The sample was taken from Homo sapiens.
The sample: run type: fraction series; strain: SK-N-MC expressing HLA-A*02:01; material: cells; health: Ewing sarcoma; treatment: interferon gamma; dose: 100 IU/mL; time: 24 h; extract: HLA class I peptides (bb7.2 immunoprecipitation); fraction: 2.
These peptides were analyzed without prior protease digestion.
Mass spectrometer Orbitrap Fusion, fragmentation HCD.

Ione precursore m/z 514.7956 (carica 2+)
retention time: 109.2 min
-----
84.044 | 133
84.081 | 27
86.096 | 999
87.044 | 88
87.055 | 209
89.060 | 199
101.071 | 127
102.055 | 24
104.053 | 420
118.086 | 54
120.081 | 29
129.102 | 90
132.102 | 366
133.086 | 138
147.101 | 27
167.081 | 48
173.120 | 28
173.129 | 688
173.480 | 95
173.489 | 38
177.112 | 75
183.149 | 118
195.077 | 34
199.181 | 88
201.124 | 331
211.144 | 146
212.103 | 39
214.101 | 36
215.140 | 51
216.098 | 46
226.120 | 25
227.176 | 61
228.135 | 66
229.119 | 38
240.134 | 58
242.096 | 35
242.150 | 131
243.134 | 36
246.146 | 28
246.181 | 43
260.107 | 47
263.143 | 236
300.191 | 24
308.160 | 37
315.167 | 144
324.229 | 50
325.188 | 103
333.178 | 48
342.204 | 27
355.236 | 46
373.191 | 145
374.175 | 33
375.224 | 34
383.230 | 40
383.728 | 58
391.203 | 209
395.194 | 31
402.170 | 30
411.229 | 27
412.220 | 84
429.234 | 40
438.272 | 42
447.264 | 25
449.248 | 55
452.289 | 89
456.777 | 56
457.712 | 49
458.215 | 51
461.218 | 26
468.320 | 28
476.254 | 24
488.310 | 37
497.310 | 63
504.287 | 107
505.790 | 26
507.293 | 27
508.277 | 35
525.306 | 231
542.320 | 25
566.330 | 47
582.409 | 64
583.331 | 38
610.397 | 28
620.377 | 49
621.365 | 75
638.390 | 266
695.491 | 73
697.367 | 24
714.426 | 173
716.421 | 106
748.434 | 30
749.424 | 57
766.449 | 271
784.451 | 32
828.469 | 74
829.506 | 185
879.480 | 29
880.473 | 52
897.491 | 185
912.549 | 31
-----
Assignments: y1 at 132.10, y2 at 263.14, y3 at 391.20, y4 at 504.29, y6 at 714.43, y7 at 828.47, b2 at 201.12, b3 at 315.17, b4 at 412.22, b5 at 525.31, b6 at 638.39, b7 at 766.45, b8 at 897.49, y3-H2O at 373.19, y3-NH3 at 374.18, b4-NH3 at 395.19, b5-H2O at 507.29, b5-NH3 at 508.28, b6-H2O at 620.38, b6-NH3 at 621.37, b7-H2O at 748.43, b7-NH3 at 749.42, b8-H2O at 879.48, a2 at 173.13, a5 at 497.31, a6 at 610.40, prec-H2O^2 at 505.79, PL-CO internal at 183.15, LI-CO internal at 199.18, PL internal at 211.14, NP internal at 212.10, LI internal at 227.18, LN internal at 228.14, IQ internal at 242.15, QM internal at 260.11, PLI internal at 324.23, LNP internal at 325.19, LIQ internal at 355.24, LNPL internal at 438.27, PLIQ internal at 452.29, PLIQM internal at 583.33, Imm-Q-NH3 at 84.04, Imm-L/I at 86.10, Imm-N at 87.06, Imm-Q at 101.07, Imm-M at 104.05
Matches:
* SLNPLIQML (confidence 0.99)
Mods: none
Elemental formula: C46H81N11O13S
Calculated mass: 1027.5736 Da
Precursor mass error: +3.0 ppm
Backbone bonds with an ion: 7 of 8
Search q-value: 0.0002
Species: Homo sapiens
Order not shown by the fragments: S1-L2